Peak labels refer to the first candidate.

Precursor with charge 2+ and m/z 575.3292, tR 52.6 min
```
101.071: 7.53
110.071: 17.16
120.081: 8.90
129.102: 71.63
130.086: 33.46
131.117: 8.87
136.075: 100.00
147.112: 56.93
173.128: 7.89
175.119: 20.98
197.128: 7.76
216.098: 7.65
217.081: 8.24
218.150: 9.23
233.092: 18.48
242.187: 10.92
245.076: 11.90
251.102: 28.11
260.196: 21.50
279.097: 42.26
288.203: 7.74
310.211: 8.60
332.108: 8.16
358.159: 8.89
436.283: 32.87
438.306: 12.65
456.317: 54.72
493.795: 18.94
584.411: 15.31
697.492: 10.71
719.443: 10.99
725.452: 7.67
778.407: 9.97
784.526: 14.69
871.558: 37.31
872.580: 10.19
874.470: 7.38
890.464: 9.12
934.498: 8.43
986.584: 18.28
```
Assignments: {"y1 +K": 147.112, "y2 +L": 260.196, "y4 +PV": 456.317, "y5 +K": 584.411, "y6 +L": 697.492, "y7 +S": 784.526, "y8 +S": 871.558, "y8 2+": 436.283, "y9 +D": 986.584, "y9 2+": 493.795, "b2 +YD": 279.097, "b8": 890.464, "y1-H2O": 129.102, "y1-NH3": 130.086, "y2-H2O": 242.187, "y4-H2O": 438.306, "a2": 251.102, "int. PV": 197.128, "int. PVL": 310.211, "Y immonium": 136.075}
Likeliest peptide: YDSSLKPVLK (prob. 99%)
Modified residues: none | Elemental formula: C53H88N12O16 | Error: -0.2 ppm | Backbone bonds with an ion: 8 of 9 | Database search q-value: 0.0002

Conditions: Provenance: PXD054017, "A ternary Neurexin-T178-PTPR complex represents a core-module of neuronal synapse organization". Species listed for the study: Mus musculus and Rattus norvegicus. Sample details: material: brain membrane fraction; treatment: none (input membranes); method: Q Exactive HF-X, HCD top25. Protein digestion was performed with trypsin. For these spectra the fragmentation method was HCD.